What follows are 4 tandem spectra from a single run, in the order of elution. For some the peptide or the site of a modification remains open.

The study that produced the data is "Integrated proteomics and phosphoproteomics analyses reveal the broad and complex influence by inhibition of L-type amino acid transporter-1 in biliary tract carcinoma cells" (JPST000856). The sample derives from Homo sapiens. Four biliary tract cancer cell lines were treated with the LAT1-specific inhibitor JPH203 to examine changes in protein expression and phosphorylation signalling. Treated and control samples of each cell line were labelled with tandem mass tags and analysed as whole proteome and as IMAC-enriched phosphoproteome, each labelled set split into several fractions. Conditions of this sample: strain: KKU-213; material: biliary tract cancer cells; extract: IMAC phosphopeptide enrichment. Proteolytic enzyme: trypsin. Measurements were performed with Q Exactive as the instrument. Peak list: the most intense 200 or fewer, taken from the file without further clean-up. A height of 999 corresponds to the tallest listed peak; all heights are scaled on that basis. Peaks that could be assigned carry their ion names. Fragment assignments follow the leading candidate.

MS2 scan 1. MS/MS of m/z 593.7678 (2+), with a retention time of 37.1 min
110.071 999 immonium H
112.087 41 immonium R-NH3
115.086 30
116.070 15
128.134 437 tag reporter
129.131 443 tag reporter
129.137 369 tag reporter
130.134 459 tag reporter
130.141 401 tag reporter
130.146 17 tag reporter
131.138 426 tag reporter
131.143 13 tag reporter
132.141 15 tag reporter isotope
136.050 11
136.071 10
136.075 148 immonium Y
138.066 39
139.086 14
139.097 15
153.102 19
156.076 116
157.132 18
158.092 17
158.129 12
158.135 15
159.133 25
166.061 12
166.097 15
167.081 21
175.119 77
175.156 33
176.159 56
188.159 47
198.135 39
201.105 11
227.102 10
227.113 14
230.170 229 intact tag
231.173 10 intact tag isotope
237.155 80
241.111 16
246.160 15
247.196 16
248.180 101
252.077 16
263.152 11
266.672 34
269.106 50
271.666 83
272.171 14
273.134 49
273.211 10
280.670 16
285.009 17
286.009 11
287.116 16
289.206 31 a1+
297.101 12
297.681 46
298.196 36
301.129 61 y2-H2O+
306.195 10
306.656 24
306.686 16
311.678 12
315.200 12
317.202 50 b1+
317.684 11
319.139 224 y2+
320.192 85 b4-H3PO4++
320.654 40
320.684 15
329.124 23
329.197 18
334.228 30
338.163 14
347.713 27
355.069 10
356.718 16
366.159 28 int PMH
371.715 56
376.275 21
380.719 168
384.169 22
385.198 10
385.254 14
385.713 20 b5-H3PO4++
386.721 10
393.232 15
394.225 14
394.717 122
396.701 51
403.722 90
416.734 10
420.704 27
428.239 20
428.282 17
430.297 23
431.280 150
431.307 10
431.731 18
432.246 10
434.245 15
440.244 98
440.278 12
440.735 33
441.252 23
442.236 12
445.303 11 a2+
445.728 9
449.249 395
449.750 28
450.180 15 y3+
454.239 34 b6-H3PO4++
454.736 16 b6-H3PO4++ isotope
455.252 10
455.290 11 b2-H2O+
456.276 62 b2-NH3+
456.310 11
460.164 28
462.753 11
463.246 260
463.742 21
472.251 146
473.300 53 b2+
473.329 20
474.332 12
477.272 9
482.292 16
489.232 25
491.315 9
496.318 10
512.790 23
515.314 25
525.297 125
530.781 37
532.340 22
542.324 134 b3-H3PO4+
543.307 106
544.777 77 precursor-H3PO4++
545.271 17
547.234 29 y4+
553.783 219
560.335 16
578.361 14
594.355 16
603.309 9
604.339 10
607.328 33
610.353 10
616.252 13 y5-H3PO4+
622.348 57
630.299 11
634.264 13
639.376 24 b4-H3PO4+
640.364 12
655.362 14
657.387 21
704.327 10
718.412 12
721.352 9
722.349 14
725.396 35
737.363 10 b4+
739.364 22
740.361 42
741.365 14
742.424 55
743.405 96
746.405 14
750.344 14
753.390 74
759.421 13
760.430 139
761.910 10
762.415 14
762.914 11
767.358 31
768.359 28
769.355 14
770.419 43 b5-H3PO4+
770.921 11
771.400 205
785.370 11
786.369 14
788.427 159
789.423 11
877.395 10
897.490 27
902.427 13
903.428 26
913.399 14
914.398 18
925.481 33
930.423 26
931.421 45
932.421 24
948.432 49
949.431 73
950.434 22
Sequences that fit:
* (+229.16)-SRS(+79.97)PMHY	85%

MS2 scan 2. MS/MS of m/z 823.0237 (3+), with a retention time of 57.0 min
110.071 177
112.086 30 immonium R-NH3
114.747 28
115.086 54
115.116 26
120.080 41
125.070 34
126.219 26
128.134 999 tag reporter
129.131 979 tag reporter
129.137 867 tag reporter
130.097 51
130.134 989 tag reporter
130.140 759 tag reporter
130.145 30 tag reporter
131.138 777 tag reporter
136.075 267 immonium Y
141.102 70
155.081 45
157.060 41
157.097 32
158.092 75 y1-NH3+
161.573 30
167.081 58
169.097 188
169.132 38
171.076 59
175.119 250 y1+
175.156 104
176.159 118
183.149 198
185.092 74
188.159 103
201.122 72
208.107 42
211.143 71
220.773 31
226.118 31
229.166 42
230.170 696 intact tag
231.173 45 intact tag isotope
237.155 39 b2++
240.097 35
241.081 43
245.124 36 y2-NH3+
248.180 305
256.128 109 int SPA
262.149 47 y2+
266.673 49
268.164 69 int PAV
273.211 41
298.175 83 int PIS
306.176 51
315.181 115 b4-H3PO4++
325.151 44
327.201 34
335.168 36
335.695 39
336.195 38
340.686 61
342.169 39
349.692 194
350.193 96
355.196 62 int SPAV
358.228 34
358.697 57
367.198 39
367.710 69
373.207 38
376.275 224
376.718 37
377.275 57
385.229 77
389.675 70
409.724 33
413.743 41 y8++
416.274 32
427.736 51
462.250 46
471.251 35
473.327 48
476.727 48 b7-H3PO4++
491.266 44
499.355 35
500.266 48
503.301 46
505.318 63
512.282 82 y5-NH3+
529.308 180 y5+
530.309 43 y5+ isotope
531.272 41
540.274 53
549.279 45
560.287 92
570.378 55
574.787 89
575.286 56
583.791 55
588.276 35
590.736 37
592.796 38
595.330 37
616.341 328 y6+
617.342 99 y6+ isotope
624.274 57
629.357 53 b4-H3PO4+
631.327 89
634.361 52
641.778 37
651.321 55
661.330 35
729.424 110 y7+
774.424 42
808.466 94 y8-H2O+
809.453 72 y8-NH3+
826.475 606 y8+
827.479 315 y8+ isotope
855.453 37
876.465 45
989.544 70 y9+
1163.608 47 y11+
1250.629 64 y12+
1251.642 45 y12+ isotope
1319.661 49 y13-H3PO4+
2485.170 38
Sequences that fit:
* (+229.16)-SRSS(+79.97)S(+79.97)VGS(+79.97)SSSYPISPAVSR	65%
* (+229.16)-SRS(+79.97)SS(+79.97)VGS(+79.97)SSSYPISPAVSR	15%
* (+229.16)-SRSS(+79.97)S(+79.97)VGSS(+79.97)SSYPISPAVSR	10%

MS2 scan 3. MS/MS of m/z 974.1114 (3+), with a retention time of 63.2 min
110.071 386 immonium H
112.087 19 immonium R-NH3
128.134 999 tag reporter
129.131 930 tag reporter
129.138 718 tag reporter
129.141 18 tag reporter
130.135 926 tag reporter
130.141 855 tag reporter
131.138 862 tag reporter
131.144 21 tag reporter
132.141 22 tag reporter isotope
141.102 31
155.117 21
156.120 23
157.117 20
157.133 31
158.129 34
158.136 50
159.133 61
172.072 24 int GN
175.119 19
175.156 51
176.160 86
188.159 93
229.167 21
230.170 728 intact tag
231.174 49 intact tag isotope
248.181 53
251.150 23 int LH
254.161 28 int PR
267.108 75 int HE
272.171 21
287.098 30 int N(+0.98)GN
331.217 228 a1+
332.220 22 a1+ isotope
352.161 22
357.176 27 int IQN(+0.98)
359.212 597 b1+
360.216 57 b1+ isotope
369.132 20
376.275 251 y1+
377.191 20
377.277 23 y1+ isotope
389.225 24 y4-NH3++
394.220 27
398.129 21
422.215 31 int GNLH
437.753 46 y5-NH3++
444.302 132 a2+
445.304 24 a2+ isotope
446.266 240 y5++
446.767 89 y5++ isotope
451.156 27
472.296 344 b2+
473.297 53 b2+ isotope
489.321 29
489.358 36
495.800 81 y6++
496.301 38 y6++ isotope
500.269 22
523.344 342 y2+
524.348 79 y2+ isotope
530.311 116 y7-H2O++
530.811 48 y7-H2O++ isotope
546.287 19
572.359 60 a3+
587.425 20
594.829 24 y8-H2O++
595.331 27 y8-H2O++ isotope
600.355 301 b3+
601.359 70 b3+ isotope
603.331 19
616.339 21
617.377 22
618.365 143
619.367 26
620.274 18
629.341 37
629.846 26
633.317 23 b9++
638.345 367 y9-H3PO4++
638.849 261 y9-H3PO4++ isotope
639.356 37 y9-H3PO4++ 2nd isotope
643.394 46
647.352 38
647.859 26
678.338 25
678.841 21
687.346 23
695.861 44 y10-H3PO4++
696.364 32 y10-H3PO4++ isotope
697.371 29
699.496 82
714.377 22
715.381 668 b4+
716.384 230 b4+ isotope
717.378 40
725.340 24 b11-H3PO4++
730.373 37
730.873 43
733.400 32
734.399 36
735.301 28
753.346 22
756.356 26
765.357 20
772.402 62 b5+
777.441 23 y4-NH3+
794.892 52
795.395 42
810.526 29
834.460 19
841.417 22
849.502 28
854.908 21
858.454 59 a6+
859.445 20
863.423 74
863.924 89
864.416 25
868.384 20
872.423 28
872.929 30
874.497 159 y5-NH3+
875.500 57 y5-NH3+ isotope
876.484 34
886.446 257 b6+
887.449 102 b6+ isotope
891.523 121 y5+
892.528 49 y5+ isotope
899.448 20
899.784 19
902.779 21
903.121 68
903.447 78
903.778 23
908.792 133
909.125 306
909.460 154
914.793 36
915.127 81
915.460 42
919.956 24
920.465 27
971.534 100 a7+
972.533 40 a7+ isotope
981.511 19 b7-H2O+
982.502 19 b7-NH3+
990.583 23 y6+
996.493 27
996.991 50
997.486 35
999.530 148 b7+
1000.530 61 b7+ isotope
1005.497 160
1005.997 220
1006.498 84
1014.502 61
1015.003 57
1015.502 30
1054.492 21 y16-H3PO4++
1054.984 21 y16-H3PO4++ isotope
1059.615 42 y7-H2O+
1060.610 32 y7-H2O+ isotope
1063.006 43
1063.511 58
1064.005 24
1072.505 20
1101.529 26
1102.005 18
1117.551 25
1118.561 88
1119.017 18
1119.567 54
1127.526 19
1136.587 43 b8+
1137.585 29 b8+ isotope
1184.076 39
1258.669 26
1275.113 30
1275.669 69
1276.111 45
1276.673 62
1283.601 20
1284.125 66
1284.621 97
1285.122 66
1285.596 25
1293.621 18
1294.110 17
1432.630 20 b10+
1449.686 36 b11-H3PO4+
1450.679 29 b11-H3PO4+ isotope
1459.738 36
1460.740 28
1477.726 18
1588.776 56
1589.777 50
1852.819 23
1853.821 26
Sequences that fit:
* (+229.16)-EIQN(+0.98)GNLHES(+79.97)DS(+79.97)ESVPRDFK(+229.16)	90%

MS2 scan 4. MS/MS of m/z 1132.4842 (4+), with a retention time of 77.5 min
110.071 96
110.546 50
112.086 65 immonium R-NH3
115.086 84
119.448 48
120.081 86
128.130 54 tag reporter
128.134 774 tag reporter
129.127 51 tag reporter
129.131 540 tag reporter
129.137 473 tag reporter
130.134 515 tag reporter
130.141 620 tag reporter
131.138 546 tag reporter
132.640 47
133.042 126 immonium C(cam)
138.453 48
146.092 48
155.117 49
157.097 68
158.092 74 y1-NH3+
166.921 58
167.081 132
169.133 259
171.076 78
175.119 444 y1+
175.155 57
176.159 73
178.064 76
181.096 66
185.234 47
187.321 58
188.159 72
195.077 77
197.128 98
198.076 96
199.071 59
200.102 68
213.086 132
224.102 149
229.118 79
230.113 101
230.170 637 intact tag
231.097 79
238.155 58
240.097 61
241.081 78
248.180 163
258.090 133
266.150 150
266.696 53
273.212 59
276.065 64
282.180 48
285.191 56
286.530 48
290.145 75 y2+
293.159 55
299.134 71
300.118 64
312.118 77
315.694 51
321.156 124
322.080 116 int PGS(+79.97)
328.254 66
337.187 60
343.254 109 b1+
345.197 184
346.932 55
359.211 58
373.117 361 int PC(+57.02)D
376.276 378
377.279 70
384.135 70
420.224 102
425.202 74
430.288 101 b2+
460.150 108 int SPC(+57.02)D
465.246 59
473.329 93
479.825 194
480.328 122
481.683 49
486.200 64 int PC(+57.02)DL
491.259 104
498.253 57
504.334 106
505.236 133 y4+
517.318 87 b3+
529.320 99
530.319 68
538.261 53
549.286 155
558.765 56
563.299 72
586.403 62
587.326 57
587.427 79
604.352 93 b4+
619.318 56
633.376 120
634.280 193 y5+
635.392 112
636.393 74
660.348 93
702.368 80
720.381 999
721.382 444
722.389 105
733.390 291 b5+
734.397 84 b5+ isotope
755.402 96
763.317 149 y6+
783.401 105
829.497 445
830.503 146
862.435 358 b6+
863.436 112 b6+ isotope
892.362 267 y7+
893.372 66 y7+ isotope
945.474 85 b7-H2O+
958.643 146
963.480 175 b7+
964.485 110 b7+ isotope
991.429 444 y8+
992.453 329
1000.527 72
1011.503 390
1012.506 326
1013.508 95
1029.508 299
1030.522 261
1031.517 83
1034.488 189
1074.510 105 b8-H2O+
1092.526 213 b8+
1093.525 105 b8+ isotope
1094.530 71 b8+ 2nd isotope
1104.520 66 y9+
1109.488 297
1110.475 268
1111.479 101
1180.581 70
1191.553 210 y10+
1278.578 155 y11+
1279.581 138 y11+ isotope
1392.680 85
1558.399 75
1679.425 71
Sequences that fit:
* (+229.16)-LSSSEETESTQC(+57.02)C(+57.02)PGS(+79.97)PVAQTESPC(+57.02)DLSSIVEEENTDR isolated at M+2	25%
* (+229.16)-LSSSEETESTQC(+57.02)C(+57.02)PGSPVAQTES(+79.97)PC(+57.02)DLSSIVEEENTDR isolated at M+2	25%
* (+229.16)-LSSSEETES(+79.97)TQC(+57.02)C(+57.02)PGSPVAQTESPC(+57.02)DLSSIVEEENTDR isolated at M+2	15%
* (+229.16)-LSSSEETEST(+79.97)QC(+57.02)C(+57.02)PGSPVAQTESPC(+57.02)DLSSIVEEENTDR isolated at M+2	10%